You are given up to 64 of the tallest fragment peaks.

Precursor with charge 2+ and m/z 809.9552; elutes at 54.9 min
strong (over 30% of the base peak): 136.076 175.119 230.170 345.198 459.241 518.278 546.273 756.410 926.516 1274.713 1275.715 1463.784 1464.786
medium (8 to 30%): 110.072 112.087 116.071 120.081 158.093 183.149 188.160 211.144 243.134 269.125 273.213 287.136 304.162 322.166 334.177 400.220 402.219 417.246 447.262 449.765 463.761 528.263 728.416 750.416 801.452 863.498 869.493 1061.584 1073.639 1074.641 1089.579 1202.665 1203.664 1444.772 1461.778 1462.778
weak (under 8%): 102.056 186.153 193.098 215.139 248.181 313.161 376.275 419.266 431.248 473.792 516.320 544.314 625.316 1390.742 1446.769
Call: [TMT6plex]-DGGSPILGYIIER 99%
Molecular formula: C70[13C]4H120N17[15N]O22
Precursor error: +1.8 ppm
Backbone bonds with an ion: 11 of 12
Order not fixed by the main ion series: P5-I6
Fragment ions:
immonium E 102.056
immonium R-NH3 112.087
immonium Y 136.076
y1-NH3 158.093
y1 175.119
int. PI-CO 183.149
int. PI 211.144
int. IE-CO 215.139
whole tag 230.170
int. IE 243.134
y2-NH3 287.136
y2 304.162
int. LGY 334.177
b1 345.198
y3-NH3 400.220
b2 402.219
y3 417.246
a3 431.248
int. ILGY 447.262
b3 459.241
a4 518.278
b4-H2O 528.263
int. PILGY 544.314
b4 546.273
b5-H2O 625.316
a6 728.416
y6 750.416
b6 756.410
y7 863.498
b7 869.493
b8 926.516
a9 1061.584
y9 1073.639
y9 iso1 1074.641
b9 1089.579
b10 1202.665
b10 iso1 1203.664
y12 1274.713
y12 iso1 1275.715

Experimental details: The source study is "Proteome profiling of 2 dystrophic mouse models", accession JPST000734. This one is from Mus musculus. The sample: strain: C57BL/6 background; material: tibialis anterior muscle; health: mixed: healthy and Duchenne muscular dystrophy models; multiplexed genotypes: wild type, mdx, mdx52 (3 mice each); fraction: IEF fraction 33. Peptides were generated by digestion with trypsin. Note that the data were acquired on Q Exactive with HCD fragmentation.